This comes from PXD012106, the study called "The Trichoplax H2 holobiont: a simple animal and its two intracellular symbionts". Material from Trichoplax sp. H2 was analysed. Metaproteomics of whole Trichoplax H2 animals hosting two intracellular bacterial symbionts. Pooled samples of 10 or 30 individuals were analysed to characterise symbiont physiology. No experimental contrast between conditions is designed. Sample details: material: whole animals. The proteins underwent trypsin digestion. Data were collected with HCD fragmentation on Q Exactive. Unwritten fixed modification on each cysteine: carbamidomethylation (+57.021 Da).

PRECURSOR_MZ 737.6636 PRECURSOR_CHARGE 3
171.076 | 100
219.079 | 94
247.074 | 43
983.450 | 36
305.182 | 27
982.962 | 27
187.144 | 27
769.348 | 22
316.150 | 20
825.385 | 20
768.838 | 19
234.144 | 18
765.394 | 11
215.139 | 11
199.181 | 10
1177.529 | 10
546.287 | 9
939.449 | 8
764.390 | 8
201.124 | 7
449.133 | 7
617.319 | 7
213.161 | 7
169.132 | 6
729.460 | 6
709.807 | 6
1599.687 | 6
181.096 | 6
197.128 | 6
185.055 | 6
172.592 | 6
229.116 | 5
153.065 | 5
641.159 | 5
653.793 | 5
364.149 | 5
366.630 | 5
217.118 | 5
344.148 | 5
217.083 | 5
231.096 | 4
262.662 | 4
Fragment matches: 234.14 is y2; 305.18 is y3; 983.45 is y9; 1177.53 is y11; 653.79 is y12^2; 768.84 is y14^2; 825.39 is y15^2; 939.45 is y17^2; 982.96 is y18^2; 247.07 is b2; 449.13 is b4; 217.12 is y2-NH3; 201.12 is y4-NH3^2; 617.32 is y6-NH3; 709.81 is y13-NH3^2; 219.08 is a2; 187.14 is internal LT-CO; 197.13 is internal LT-H2O; 215.14 is internal LT; 217.08 is internal ES; 229.12 is internal DL; 231.10 is internal TE; 316.15 is internal SDL
Top candidate: DMSDLLTEEGHYDAESIASK, 99%
Mods: none | Monoisotopic mass: 2209.9685 Da | Precursor error: +0.2 ppm | Bond coverage: 10 of 19 | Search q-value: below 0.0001 | Protein: SH3 domain-containing protein (TRIADDRAFT_59818, B3S6I6) | Measured neutral mass: 2209.969 Da